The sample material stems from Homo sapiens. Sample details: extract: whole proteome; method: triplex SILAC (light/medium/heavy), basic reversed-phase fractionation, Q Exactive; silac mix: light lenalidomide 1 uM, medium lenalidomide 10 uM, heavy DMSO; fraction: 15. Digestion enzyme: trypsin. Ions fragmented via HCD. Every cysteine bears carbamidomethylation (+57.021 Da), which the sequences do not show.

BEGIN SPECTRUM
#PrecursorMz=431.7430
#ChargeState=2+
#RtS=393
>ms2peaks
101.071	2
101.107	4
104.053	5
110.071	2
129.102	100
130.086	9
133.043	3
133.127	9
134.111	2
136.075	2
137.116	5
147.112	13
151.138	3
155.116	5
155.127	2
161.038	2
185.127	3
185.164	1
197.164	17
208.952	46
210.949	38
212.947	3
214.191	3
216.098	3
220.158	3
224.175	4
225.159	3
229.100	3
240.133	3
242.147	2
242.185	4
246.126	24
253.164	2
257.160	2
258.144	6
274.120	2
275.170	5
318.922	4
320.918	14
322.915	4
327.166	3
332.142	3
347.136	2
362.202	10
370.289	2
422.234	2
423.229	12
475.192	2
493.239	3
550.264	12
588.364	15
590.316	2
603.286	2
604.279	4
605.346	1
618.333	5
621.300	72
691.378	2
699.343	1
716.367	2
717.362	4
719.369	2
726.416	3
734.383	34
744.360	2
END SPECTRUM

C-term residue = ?
K, lysine.

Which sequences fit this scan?
KIAGMSQK (secure, 99%)

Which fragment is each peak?
129.102 (y1-H2O); 621.300 (y6); 734.383 (y7); 147.112 (y1); 423.229 (precursor-NH3(2+)); 550.264 (y5); 362.202 (y3); 130.086 (y1-NH3); 258.144 (y2-NH3); 104.053 (imm M); 275.170 (y2); 242.185 (b2); 717.362 (y7-NH3); 101.107 (a1); 224.175 (b2-H2O); 604.279 (y6-NH3); 214.191 (a2); 225.159 (b2-NH3); 493.239 (y4); 716.367 (b7); 347.136 (int MSQ); 257.160 (y2-H2O); 603.286 (y6-H2O); 101.071 (imm Q); 242.147 (int IAG); 699.343 (b7-NH3)